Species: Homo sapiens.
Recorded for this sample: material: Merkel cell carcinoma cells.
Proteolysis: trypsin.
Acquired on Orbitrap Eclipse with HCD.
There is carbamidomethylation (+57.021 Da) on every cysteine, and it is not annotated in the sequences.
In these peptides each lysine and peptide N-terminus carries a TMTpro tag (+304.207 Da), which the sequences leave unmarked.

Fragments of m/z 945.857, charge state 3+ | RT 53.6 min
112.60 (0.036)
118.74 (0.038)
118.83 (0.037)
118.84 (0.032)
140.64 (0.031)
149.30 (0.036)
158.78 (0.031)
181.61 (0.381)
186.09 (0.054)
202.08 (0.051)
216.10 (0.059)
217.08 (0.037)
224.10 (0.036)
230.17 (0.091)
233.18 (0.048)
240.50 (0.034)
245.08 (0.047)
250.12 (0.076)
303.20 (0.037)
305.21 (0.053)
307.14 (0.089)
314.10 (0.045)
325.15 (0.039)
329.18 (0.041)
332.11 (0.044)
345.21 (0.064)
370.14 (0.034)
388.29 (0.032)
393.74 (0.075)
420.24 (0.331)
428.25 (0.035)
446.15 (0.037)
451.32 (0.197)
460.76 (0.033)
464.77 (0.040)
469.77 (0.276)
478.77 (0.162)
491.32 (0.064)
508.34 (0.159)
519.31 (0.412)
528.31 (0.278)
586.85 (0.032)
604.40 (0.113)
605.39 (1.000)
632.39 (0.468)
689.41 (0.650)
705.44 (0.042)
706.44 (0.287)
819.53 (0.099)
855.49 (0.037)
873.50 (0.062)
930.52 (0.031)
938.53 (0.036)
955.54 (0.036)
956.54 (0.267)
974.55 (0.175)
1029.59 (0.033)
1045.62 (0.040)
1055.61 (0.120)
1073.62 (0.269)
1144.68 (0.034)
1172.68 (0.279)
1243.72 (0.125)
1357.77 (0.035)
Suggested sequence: DVLGPSTVVANSDESQLLTPGK
Conf.: 99%
Elemental formula: C111[13C]14H209N27[15N]4O42
Monoisotopic mass: 2834.5522 Da
Intensity explained: 72%
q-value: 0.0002
Protein match: Oxysterol-binding protein-related protein 8 (OSBPL8, Q9BZF1)
Precursor neutral mass: 2834.549 Da
Order not fixed by the main ion series: P5-S6, S12-L17
What each peak is:
112.60 (0.036) = none
118.74 (0.038) = none
118.83 (0.037) = none
118.84 (0.032) = none
140.64 (0.031) = none
149.30 (0.036) = none
158.78 (0.031) = none
181.61 (0.381) = none
186.09 (0.054) = internal AN
202.08 (0.051) = internal NS
216.10 (0.059) = internal SQ
217.08 (0.037) = internal ES
224.10 (0.036) = none
230.17 (0.091) = none
233.18 (0.048) = none
240.50 (0.034) = none
245.08 (0.047) = internal DE
250.12 (0.076) = none
303.20 (0.037) = y3 2+
305.21 (0.053) = whole tag
307.14 (0.089) = none
314.10 (0.045) = internal SDE-H2O
325.15 (0.039) = none
329.18 (0.041) = internal SQL
332.11 (0.044) = internal SDE
345.21 (0.064) = y4-NH3 2+
370.14 (0.034) = none
388.29 (0.032) = none
393.74 (0.075) = none
420.24 (0.331) = b1
428.25 (0.035) = none
446.15 (0.037) = internal NSDE
451.32 (0.197) = y1
460.76 (0.033) = none
464.77 (0.040) = none
469.77 (0.276) = none
478.77 (0.162) = none
491.32 (0.064) = a2
508.34 (0.159) = y2
519.31 (0.412) = b2
528.31 (0.278) = none
586.85 (0.032) = none
604.40 (0.113) = a3
605.39 (1.000) = y3
632.39 (0.468) = b3
689.41 (0.650) = b4
705.44 (0.042) = none
706.44 (0.287) = y4
819.53 (0.099) = y5
855.49 (0.037) = b6-H2O
873.50 (0.062) = b6
930.52 (0.031) = none
938.53 (0.036) = none
955.54 (0.036) = none
956.54 (0.267) = b7-H2O
974.55 (0.175) = b7
1029.59 (0.033) = none
1045.62 (0.040) = a8
1055.61 (0.120) = b8-H2O
1073.62 (0.269) = b8
1144.68 (0.034) = a9
1172.68 (0.279) = b9
1243.72 (0.125) = b10
1357.77 (0.035) = b11